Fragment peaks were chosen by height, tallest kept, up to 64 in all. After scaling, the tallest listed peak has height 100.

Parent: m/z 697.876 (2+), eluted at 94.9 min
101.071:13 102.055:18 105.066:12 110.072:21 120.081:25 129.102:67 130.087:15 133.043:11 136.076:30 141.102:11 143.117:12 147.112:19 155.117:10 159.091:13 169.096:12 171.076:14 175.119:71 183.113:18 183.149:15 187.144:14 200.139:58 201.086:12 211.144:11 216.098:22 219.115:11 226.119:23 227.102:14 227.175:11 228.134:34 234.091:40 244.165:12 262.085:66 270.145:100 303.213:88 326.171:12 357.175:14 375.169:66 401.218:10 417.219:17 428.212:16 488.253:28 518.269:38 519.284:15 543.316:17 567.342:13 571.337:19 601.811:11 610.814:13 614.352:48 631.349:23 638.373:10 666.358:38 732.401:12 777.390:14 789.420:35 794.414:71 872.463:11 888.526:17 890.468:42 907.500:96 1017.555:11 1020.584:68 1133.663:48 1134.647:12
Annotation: {"101.071": "Imm-Q", "120.081": "Imm-F", "175.119": "y1", "227.175": "int. LL", "234.091": "a2", "262.085": "b2", "303.213": "y2", "375.169": "b3", "401.218": "y3-NH3", "488.253": "b4", "519.284": "y4", "567.342": "y9 2+", "601.811": "b10-H2O 2+", "610.814": "b10 2+", "666.358": "y5", "777.390": "y6-NH3", "794.414": "y6", "890.468": "y7-NH3", "907.500": "y7", "1020.584": "y8", "1133.663": "y9"}
Interpretation: SC[Propionamide]LLLQFTDKR
Assignment confidence: likely, 75%

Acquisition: This one is from Mus musculus. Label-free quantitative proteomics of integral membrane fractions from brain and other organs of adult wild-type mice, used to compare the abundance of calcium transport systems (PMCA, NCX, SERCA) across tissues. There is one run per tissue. Experimental condition: genotype: wild type; material: intestine; extract: integral membrane fraction (carbonate-extracted); time: adult. Proteins were digested with trypsin.